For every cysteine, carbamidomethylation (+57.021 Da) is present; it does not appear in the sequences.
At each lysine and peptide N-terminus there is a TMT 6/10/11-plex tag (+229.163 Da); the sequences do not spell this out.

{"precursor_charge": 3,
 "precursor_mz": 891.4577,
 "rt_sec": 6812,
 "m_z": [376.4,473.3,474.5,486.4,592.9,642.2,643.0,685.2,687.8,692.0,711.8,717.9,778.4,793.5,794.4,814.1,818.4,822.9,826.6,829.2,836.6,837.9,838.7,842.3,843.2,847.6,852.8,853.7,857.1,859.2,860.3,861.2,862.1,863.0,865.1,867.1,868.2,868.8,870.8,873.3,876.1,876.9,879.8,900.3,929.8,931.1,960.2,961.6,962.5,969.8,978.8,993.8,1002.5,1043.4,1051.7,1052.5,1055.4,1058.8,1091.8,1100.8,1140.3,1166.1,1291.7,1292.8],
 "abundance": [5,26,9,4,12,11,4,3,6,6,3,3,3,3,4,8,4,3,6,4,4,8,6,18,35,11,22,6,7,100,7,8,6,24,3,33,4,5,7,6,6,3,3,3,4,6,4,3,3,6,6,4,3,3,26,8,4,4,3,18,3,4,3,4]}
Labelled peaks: 376.4 y1+; 473.3 y2+; 961.6 y6+; 1291.7 y10+; 778.4 b10++; 1100.8 b16++; 592.9 b7-H3PO4++; 847.6 b12-H2O++; 929.8 b14-H3PO4++; 642.2 b7++ or b8-H3PO4++; 1051.7 b16-H3PO4++ or b5-NH3+; 859.2 prec-H3PO4+++; 474.5 y2+ isotope
Possible sequences:
1) LSKS[Phospho]NVDVSSGVEDEDPK (0.45)
2) LS[Phospho]KSNVDVSSGVEDEDPK (0.35)
3) LSKSNVDVSS[Phospho]GVEDEDPK (0.15)
4) LSKSNVDVS[Phospho]SGVEDEDPK (0.10)
Protein match: Membrane-associated phosphatidylinositol transfer protein 3 (Pitpnm3, Q3UHE1)

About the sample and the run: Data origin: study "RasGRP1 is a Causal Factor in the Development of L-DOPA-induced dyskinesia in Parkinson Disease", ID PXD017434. The specimen is from Mus musculus. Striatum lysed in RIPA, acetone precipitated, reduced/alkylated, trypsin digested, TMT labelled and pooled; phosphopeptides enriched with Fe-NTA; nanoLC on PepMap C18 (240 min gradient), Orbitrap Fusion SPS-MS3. Experimental condition: material: striatum; treatment: L-DOPA; extract: phosphopeptide enrichment (Fe-NTA). The proteins had been digested by trypsin. Fragment spectra were generated by CID and measured on Orbitrap Fusion. Fragment tolerance: 0.5 m/z.